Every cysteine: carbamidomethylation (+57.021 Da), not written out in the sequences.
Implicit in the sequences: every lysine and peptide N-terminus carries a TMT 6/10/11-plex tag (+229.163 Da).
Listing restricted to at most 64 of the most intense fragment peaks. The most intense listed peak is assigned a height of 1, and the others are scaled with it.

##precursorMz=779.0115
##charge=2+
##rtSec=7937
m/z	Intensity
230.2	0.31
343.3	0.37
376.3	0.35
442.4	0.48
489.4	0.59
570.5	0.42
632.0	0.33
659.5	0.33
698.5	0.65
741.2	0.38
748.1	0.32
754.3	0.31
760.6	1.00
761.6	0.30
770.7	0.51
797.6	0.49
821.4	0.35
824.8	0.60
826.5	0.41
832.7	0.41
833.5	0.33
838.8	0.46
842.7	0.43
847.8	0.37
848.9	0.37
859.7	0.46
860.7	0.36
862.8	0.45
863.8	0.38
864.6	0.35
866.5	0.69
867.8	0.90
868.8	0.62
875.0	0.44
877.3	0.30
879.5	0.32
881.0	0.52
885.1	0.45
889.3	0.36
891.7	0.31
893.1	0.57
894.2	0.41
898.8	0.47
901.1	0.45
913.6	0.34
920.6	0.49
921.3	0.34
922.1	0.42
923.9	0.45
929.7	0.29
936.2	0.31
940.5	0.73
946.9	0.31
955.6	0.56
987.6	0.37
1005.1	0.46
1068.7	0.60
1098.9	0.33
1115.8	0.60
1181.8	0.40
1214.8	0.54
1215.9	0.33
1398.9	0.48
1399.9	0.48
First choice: IVQQVTGILK
Match probability: 99%
Mods: only the fixed ones | Theoretical neutral mass: 1556.0067 Da | Share of listed intensity explained: 31% | Cleavages seen: 9 of 9 | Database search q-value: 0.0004 | From protein: Proton-coupled zinc antiporter SLC30A5 (SLC30A5, Q8TAD4) | Organism: Homo sapiens | Stretches of unproven order: none
Fragment ions: 343.3 is b1, 376.3 is y1, 442.4 is b2, 489.4 is y2, 570.5 is b3, 659.5 is y4, 698.5 is b4, 760.6 is y5, 761.6 is y5+i, 797.6 is b5, 859.7 is y6, 955.6 is b7, 987.6 is y7, 1068.7 is b8, 1115.8 is y8, 1181.8 is b9, 1214.8 is y9, 1215.9 is y9+i

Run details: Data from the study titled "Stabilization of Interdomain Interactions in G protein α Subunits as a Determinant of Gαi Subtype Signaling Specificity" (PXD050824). The sample was prepared from Homo sapiens. The enzyme used for digestion was trypsin. Instrument: Orbitrap Fusion (fragmentation by CID). Low-resolution MS/MS; allow 0.5 m/z on fragment masses.